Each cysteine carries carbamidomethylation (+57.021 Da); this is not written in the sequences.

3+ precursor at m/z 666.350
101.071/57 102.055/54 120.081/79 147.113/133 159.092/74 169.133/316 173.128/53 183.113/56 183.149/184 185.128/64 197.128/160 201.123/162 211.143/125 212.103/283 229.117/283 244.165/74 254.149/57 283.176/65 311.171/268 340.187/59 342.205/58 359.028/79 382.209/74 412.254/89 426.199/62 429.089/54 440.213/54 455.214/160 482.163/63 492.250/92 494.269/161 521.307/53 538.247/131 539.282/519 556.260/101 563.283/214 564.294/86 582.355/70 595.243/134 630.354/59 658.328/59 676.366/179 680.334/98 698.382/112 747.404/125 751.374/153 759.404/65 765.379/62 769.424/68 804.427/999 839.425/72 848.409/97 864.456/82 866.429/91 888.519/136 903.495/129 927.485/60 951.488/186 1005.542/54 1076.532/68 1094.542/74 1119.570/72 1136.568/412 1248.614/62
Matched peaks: 147.113: y(1), 492.250: y(4), 563.283: y(5), 676.366: y(6), 747.404: y(7), 804.427: y(8), 903.495: y(9), 1119.570: y(11), 1248.614: y(12), 229.117: b(2), 440.213: b(4), 539.282: b(5), 1094.542: b(10), 1076.532: b(10)-H2O, 201.123: a(2), 311.171: internal-PNV, 340.187: internal-PIE, 426.199: internal-DPNV, 455.214: internal-PIED, 521.307: internal-PNVPI, 556.260: internal-PIEDT, 102.055: imm. E
Candidate: LDPNVPIEDTVGAIADMVK (prob. 0.99)
Modifications: none; Chemical formula: C87H145N21O30S; Calculated monoisotopic mass: 1996.0187 Da; Bond coverage: 12 of 18; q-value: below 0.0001; Residues whose order the peaks leave open: L1-D2, P3-N4, P6-I7, D9-T10, D16-V18

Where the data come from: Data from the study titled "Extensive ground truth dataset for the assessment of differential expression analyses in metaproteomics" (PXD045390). For digestion, trypsin was used. Mass spectrometer Orbitrap Exploris 480, fragmentation HCD.